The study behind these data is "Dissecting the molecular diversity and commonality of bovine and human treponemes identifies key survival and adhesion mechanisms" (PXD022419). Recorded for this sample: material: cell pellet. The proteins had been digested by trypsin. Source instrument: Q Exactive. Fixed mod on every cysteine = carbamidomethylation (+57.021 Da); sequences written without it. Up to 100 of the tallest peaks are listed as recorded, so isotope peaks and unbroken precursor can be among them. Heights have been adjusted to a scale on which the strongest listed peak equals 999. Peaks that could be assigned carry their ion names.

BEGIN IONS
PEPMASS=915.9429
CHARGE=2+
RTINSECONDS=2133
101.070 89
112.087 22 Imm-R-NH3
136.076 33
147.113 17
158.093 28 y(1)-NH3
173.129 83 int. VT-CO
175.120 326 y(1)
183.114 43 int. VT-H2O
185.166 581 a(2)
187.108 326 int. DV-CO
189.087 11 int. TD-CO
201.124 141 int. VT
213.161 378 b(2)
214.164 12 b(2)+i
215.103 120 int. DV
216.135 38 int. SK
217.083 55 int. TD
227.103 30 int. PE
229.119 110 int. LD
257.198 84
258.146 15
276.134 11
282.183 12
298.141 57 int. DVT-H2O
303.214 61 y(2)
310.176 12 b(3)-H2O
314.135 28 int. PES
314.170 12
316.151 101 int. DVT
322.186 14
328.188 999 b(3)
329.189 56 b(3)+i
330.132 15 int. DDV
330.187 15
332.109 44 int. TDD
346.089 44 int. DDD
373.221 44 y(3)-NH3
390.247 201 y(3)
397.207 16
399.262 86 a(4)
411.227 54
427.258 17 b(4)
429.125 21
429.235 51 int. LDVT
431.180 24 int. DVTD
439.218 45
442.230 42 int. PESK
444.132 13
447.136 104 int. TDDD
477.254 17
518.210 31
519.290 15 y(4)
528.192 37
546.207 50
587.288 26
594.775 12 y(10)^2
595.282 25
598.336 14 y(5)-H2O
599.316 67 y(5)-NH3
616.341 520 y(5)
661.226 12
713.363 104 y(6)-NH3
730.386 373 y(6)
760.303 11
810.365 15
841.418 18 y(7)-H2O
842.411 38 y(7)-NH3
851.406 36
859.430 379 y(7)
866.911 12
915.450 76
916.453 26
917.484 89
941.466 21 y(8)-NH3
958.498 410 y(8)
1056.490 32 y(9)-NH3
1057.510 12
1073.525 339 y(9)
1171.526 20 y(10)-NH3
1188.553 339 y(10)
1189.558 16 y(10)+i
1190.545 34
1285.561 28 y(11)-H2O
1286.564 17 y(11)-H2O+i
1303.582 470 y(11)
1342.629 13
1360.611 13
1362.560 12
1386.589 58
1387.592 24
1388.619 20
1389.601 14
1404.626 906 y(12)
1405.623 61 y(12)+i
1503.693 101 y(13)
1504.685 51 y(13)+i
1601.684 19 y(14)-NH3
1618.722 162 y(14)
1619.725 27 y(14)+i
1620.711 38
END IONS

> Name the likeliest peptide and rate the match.
- VLDVTDDDVENPESKR: almost certain, 99%